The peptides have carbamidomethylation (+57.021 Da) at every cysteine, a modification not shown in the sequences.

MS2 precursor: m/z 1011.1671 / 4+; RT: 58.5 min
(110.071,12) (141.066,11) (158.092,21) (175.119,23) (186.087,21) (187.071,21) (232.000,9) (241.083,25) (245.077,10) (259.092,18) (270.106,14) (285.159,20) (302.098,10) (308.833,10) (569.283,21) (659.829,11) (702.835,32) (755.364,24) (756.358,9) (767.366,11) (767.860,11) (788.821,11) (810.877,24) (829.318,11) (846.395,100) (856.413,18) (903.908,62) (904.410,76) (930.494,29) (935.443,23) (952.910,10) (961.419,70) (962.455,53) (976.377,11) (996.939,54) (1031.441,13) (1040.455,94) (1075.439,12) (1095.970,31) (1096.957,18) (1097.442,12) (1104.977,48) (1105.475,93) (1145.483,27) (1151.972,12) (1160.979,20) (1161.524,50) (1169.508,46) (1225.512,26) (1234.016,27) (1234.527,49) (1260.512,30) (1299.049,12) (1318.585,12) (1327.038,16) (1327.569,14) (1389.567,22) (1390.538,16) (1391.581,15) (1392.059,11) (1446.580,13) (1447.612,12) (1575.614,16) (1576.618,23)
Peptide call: NAVFHWTCEDEGEEEESADDASESRPESQSCGLQR [99%]
Modifications: only the fixed ones
Molecular formula: C162H241N49O69S2
Error: +2.4 ppm
Share of listed intensity explained: 81%
Cleavages seen: 23 of 34
From protein: NUP210 Ig-like domain-containing protein (TGME49_297745, S8GJZ6)
Protein positions: 710-744
Peaks accounted for: y1 at 175.119; y8 at 935.443; y10 at 1161.524; y12 2+ at 702.835; y13 2+ at 767.366; y14 2+ at 810.877; y15 2+ at 846.395; y16 2+ at 903.908; y17 2+ at 961.419; y18 2+ at 996.939; y19 2+ at 1040.455; y20 2+ at 1104.977; y21 2+ at 1169.508; y22 2+ at 1234.016; y24 2+ at 1327.038; y25 2+ at 1391.581; b2 at 186.087; b3 at 285.159; b5 at 569.283; b6 at 755.364; b7 at 856.413; b9 at 1145.483; b10 at 1260.512; b11 at 1389.567; b12 at 1446.580; b13 at 1575.614; y17-NH3 2+ at 952.910; y19-H2O 2+ at 1031.441; y20-H2O 2+ at 1095.970; y21-NH3 2+ at 1160.979; y22-NH3 2+ at 1225.512; a2 at 158.092; internal EG at 187.071; internal EE-H2O at 241.083; internal ED at 245.077; internal EE at 259.092; internal DEG at 302.098; imm(H) at 110.071; y16 2+ 13C at 904.410; y20 2+ 13C at 1105.475; y22 2+ 13C at 1234.527; b13 13C at 1576.618

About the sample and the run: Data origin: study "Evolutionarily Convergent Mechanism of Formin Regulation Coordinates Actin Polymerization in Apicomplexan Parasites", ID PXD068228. Biological source: Toxoplasma gondii ME49. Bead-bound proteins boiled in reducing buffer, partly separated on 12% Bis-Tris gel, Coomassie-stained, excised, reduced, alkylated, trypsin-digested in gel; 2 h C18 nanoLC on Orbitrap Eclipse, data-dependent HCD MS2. Conditions of this sample: strain: ME49; extract: in-gel tryptic digest. Digested with trypsin. Instrument = Orbitrap Eclipse.